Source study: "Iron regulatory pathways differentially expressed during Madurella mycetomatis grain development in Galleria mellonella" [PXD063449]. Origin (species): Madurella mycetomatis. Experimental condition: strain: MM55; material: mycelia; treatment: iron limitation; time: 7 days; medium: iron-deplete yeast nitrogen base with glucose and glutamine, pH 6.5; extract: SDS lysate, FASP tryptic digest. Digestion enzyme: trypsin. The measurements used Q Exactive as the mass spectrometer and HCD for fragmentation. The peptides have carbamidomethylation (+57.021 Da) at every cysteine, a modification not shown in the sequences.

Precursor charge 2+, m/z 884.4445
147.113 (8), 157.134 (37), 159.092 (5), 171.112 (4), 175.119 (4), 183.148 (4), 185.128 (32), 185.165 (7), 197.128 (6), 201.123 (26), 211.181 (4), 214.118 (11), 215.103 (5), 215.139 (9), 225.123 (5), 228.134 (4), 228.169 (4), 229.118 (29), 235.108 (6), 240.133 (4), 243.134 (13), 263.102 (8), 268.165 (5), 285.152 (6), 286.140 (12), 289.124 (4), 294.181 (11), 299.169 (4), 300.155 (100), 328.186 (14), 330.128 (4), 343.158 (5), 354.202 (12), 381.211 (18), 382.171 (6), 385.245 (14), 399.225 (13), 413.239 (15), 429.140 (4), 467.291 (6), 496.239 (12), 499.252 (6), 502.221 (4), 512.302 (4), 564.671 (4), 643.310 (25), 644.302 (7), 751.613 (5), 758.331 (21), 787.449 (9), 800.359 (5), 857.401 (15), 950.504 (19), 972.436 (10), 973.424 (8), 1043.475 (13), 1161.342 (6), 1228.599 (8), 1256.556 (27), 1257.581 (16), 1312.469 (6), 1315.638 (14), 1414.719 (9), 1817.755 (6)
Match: AIDLVGGVADVDFDSFK 99%
Modifications: none
Formula: C80H122N18O27
Calculated monoisotopic mass: 1766.8727 Da
Measured neutral mass: 1766.874 Da
Stretches of unproven order: A1-I2, G6-V8
Assignments:
b3	300.155
a2	157.134
b2	185.128
internal-ID	229.118
y12	1256.556
internal-ID-CO	201.123
y5	643.310
y6	758.331
y3	381.211
y7	857.401
b4	413.239
a4	385.245
internal-DLV	328.186
y9	1043.475
y4	496.239
internal-VAD	286.140
y2	294.181
internal-VGG	214.118
y8	972.436
internal-DF	263.102
y1	147.113
internal-SF	235.108
internal-GVAD	343.158
internal-DV	215.103
internal-DVD	330.128
b5	512.302
internal-VA	171.112
internal-GVA	228.134